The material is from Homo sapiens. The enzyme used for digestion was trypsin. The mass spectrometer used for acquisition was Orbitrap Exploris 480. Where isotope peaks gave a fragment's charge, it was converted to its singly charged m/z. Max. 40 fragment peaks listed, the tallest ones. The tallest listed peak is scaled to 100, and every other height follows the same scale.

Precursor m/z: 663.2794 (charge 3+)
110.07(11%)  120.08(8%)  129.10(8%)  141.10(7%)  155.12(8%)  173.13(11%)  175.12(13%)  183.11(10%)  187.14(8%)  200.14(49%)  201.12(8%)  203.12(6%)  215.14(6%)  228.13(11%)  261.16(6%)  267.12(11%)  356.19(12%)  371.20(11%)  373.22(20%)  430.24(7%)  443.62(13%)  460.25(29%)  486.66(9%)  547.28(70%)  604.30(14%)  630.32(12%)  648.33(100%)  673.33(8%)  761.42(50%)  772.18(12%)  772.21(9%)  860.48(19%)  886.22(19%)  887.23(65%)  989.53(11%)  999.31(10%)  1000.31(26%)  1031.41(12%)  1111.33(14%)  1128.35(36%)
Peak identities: y1 175.12; y3 373.22; y4 460.25; y5 547.28; y6 648.33; y7 761.42; y8 860.48; y9 989.53; b2 228.13; b7 886.22; b8 999.31; b9 1128.35; y3-NH3 356.19; y6-H2O 630.32; a2 200.14; internal LT-CO 187.14; internal LT 215.14
Proposed sequence: NINM[Oxidation]DNDLEVLTSSPTR with an iron(III) ion in place of three protons (+52.911 Da) (unlocalised), probability 0.90
Protein match: Ubiquitin carboxyl-terminal hydrolase 16 (USP16, Q9Y5T5); Protein positions: 539-555; Taxon: Homo sapiens; Precursor neutral mass: 1986.816 Da